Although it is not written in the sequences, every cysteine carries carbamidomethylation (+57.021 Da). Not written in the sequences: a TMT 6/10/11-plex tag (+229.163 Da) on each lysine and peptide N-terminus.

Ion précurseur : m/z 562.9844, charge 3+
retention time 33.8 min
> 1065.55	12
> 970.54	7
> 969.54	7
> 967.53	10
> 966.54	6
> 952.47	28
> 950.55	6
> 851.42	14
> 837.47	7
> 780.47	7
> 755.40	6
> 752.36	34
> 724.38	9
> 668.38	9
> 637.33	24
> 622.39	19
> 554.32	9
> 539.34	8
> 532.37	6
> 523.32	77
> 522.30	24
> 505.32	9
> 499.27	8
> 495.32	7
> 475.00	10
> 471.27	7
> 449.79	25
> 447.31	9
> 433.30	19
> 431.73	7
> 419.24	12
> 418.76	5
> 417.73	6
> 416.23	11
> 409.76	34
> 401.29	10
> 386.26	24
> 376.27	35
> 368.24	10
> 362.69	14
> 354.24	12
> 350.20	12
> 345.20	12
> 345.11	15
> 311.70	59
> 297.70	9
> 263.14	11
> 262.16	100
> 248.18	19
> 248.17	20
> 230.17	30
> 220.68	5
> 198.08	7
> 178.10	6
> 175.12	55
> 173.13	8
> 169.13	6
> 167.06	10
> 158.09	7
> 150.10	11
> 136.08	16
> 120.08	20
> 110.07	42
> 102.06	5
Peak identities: 110.07 -> imm. H, 136.08 -> imm. Y, 158.09 -> y1-NH3+, 175.12 -> y1+, 230.17 -> cleaved tag, 262.16 -> b3++, 311.70 -> b4++, 368.24 -> b5++, 386.26 -> b2+, 409.76 -> b6-H2O++, 418.76 -> b6++, 495.32 -> a3+, 522.30 -> y4+, 523.32 -> b3+, 622.39 -> b4+, 637.33 -> y5+, 752.36 -> y6+, 851.42 -> y7+, 952.47 -> y8+, 1065.55 -> y9+
Assignment: GVHVITVN(deam)DYLAR (confidence 99%)
Molecular formula: C73[13C]4H124N19[15N]O22
Calculated mass: 1685.9304 Da
Precursor error: +0.6 ppm
Bonds covered: 9 of 12
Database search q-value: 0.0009
Organism: Oceanidesulfovibrio marinus
Order not fixed by the main ion series: G1-V2, Y10-A12

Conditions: The analysed material came from Oceanidesulfovibrio marinus. The sample: run type: fraction series; strain: CS1; material: cells. The digest was prepared with trypsin. The mass spectrometer used was Q Exactive Plus, with HCD as the fragmentation method.